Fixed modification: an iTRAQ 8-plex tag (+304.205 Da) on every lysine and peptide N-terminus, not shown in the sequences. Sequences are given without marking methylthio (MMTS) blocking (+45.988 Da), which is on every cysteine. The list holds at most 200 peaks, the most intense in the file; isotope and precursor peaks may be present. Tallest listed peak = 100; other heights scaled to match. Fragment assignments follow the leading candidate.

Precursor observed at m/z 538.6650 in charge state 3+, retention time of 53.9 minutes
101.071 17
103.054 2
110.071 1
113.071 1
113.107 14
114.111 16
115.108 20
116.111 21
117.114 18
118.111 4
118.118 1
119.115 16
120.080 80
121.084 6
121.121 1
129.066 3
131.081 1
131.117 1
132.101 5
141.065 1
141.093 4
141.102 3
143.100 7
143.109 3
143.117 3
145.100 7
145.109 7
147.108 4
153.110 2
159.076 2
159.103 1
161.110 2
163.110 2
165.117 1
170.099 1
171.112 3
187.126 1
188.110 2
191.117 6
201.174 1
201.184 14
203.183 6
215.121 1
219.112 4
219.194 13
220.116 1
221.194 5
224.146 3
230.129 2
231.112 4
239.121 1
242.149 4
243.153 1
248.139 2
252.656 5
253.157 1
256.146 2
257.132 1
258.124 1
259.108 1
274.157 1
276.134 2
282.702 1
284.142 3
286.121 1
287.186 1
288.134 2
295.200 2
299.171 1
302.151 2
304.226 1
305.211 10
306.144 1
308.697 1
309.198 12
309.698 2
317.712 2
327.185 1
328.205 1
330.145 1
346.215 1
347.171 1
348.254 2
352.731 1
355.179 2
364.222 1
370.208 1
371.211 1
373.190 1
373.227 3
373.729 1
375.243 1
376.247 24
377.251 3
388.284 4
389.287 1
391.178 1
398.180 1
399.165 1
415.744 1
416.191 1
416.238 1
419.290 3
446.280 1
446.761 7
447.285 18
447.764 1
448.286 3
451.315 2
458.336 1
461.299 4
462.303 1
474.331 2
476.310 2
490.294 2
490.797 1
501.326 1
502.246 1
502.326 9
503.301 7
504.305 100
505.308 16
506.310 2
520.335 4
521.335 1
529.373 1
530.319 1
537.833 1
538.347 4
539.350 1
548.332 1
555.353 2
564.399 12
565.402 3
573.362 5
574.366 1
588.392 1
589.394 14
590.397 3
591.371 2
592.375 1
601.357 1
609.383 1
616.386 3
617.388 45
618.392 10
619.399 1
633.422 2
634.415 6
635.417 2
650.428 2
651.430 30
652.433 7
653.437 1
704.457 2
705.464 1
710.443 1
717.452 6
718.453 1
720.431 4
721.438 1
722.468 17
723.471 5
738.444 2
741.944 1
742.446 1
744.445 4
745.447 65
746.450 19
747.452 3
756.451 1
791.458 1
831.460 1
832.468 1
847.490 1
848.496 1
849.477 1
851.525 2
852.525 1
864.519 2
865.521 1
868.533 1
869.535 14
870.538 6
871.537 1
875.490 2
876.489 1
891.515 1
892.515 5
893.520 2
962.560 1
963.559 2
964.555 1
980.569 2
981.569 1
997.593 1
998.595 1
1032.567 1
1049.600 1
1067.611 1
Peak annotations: 132.10 y1 +I, 564.40 y2 +K, 282.70 y2²⁺, 651.43 y3 +S, 722.47 y4 +A, 869.54 y5 +F, 997.59 y6 +Q, 376.25 b1 +A, 447.29 b2 +A, 504.31 b3 +G, 617.39 b4 +L, 745.45 b5 +Q, 892.52 b6 +F, 963.56 b7 +A, 741.94 b9²⁺ +SK, 633.42 y3-H2O, 704.46 y4-H2O, 352.73 y4-H2O²⁺, 851.53 y5-H2O, 980.57 y6-NH3, 490.29 y6-H2O²⁺, 875.49 b6-NH3, 1032.57 b8-H2O, 348.25 a1, 419.29 a2, 476.31 a3, 589.39 a4, 717.45 a5, 864.52 a6, 129.07 int AG, 131.08 int AS-CO, 141.07 int AS-H2O, 143.12 int GL-CO, 159.08 int AS, 171.11 int GL, 191.12 int FA-CO, 219.11 int FA, 242.15 int LQ, 248.14 int QF-CO, 276.13 int QF, 288.13 int FAS-H2O, 299.17 int GLQ, 306.14 int FAS, 347.17 int QFA, 370.21 int AGLQ, 502.33 int SK-H2O, 520.34 int SK, 573.36 int ASK-H2O, 591.37 int ASK, 738.44 int FASK, 101.07 Imm-Q, 305.21 whole tag, 113.11 tag reporter, 114.11 tag reporter, 115.11 tag reporter, 116.11 tag reporter, 117.11 tag reporter, 118.11 tag reporter, 118.12 tag reporter, 119.12 tag reporter, 121.12 tag reporter, 220.12 int FA iso1, 243.15 int LQ iso1, 377.25 b1 iso1, 448.29 b2 iso1, 490.80 y6-H2O²⁺ iso1, 505.31 b3 iso1, 506.31 b3 iso2, 521.34 int SK iso1, 565.40 y2 iso1, 574.37 int ASK-H2O iso1, 590.40 a4 iso1, 592.38 int ASK iso1, 618.39 b4 iso1, 619.40 b4 iso2, 652.43 y3 iso1, 653.44 y3 iso2, 705.46 y4-H2O iso1, 718.45 a5 iso1, 723.47 y4 iso1, 742.45 b9²⁺ iso1, 746.45 b5 iso1, 747.45 b5 iso2, 852.53 y5-H2O iso1, 865.52 a6 iso1, 870.54 y5 iso1, 871.54 y5 iso2, 876.49 b6-NH3 iso1, 893.52 b6 iso1, 964.56 b7 iso1, 981.57 y6-NH3 iso1, 998.60 y6 iso1
Interpretation: AAGLQFASKI (firm)
Formula: C60[13C]14H124N18[15N]2O19 | Calculated monoisotopic mass: 1612.9762 Da | Bond coverage: 9 of 9

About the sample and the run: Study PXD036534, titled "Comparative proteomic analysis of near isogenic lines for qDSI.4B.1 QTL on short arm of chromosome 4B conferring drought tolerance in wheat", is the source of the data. Taxon: Triticum aestivum. Near-isogenic wheat lines differing at the drought tolerance QTL qDSI.4B.1 on chromosome 4BS (tolerant versus susceptible isolines) were grown under well-watered or drought stress conditions, and flag leaves were sampled 7 days after anthesis. Leaf proteomes were compared by iTRAQ 8-plex labelling to find proteins behind the tolerance, with three biological replicates. Sample conditions: strain: near-isogenic line pair qDSI.4B.1-8; material: flag leaf; time: 7 days after anthesis; fraction: 8. Proteins were cut into peptides with trypsin. The spectra were recorded on Q Exactive HF.